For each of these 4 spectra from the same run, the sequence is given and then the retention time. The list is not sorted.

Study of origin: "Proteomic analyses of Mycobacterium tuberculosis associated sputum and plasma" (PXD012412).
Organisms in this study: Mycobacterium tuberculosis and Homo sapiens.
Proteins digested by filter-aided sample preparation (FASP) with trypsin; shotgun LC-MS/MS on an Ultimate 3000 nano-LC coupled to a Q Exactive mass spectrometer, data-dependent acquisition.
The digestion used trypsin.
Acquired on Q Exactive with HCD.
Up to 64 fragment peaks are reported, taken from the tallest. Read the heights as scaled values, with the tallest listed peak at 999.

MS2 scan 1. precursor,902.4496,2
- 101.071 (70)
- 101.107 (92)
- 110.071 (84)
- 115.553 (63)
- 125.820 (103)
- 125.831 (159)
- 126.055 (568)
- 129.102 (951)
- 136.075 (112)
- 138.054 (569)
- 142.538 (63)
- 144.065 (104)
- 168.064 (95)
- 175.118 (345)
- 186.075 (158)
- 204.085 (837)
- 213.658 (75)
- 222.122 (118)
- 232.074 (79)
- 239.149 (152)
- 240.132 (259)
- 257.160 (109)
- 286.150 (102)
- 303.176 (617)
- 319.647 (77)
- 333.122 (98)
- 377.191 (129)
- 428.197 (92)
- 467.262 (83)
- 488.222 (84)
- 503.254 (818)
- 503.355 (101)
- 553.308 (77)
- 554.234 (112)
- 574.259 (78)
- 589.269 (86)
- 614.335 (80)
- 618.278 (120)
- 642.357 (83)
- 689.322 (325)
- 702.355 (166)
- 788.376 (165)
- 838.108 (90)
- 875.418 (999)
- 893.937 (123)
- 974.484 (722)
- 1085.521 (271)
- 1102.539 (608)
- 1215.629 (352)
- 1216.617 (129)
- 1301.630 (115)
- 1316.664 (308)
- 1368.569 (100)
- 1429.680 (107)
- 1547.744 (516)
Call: KQCQTLQVSVADAEQR (high)
Peak identities:
101.071: immonium Q
101.107: a1
175.118: y1
232.074: internal-QC
239.149: b2-H2O
240.132: b2-NH3
257.160: b2
286.150: y2-NH3
303.176: y2
333.122: internal-CQT
488.222: b4
503.254: y4
589.269: b5
618.278: y5
689.322: y6
702.355: b6
788.376: y7
875.418: y8
893.937: p-NH3^2
974.484: y9
1085.521: y10-NH3
1102.539: y10
1215.629: y11
1301.630: b12
1316.664: y12
1547.744: y14
Retention time: 50.9 min

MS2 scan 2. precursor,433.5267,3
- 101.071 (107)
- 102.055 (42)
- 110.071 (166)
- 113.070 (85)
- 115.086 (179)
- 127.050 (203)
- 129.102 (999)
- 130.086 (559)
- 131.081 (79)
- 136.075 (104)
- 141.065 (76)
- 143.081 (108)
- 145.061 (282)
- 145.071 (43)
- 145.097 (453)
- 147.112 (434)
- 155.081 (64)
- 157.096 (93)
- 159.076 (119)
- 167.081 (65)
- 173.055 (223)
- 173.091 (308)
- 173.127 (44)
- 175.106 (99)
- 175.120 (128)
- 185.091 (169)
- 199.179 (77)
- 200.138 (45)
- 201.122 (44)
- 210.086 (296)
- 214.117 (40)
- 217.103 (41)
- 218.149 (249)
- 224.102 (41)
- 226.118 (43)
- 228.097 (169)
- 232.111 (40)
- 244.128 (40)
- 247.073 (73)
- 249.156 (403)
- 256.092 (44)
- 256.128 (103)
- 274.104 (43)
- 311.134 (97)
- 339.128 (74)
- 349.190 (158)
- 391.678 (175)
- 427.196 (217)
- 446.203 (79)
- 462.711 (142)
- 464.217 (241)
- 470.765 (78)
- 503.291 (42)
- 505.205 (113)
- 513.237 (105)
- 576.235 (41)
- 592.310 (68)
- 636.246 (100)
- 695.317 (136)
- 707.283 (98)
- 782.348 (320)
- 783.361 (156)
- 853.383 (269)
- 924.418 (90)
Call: DGTTAASCKDMAK (high)
Peak identities:
129.102: y1-H2O
130.086: y1-NH3
145.061: a2
147.112: y1
173.055: b2
200.138: y2-H2O
201.122: y2-NH3
218.149: y2
224.102: y4-NH3^2
226.118: internal-TAA-H2O
244.128: internal-TAA
256.092: b3-H2O
274.104: b3
349.190: y3
391.678: y7^2
427.196: y8^2
446.203: y4-H2O
462.711: y9^2
464.217: y4
513.237: y10^2
592.310: y5
695.317: y6
782.348: y7
853.383: y8
924.418: y9
Retention time: 34.6 min

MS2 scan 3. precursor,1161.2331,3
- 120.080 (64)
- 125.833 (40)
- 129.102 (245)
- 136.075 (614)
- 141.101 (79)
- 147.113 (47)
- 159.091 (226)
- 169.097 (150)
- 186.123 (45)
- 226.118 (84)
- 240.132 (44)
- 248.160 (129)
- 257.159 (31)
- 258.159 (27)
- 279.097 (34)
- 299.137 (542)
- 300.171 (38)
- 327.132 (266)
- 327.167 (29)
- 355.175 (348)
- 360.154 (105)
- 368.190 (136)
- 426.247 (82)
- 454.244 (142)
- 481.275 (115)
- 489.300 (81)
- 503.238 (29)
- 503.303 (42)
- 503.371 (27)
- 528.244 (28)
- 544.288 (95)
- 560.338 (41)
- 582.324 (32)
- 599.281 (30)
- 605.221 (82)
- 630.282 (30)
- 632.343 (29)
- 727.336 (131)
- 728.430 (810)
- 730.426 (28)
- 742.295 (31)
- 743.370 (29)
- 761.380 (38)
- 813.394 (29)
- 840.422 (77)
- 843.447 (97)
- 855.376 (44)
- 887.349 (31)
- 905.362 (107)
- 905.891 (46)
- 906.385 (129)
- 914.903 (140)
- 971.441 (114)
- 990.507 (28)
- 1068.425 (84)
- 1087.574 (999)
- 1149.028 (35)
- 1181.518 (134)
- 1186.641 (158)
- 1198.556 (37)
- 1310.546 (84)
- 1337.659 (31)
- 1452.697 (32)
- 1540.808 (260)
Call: YYYDGKDYIEFNKEIPAWVPFDPAAQITK (high)
Peak identities:
120.080: immonium F
129.102: y1-H2O
136.075: immonium Y
141.101: internal-PA-CO
147.113: y1
159.091: immonium W
169.097: internal-PA
186.123: internal-GK
240.132: internal-PAA
248.160: y2
279.097: internal-YD
299.137: a2
327.132: b2
355.175: internal-PAW
360.154: internal-PFD
368.190: internal-PAAQ
454.244: internal-PAWV
481.275: internal-PAAQI
489.300: y4
528.244: internal-PFDPA
544.288: y10^2
560.338: y5
582.324: internal-PAAQIT
599.281: internal-PFDPAA
605.221: b4
728.430: y7
843.447: y8
887.349: b7-H2O
905.362: b7
905.891: b14-H2O^2
906.385: b14-NH3^2
914.903: b14^2
971.441: b15^2
1068.425: b8
1087.574: y10
1181.518: b9
1186.641: y11
1310.546: b10
1540.808: y14
Retention time: 101.1 min

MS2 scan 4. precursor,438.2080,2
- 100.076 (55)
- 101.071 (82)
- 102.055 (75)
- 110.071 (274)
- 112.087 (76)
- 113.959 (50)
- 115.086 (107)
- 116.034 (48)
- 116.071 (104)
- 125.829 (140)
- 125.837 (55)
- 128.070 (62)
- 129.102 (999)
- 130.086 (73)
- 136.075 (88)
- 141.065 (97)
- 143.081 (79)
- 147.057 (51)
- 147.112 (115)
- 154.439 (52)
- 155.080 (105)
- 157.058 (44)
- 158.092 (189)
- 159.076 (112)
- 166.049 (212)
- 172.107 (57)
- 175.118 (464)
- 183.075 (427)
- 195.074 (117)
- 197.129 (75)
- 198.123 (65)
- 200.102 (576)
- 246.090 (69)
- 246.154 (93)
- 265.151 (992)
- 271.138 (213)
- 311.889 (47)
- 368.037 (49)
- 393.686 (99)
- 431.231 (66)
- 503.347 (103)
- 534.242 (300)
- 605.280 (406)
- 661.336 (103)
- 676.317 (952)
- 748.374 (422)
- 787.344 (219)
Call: AQAACANAR (high)
Peak identities:
101.071: immonium Q
112.087: immonium R-NH3
115.086: internal-AA-CO
143.081: internal-AA
158.092: y1-NH3
172.107: a2
175.118: y1
183.075: b2-NH3
200.102: b2
246.090: internal-AAC
246.154: y2
271.138: b3
431.231: y4
534.242: y5
605.280: y6
676.317: y7
787.344: y8-NH3
Retention time: 31.1 min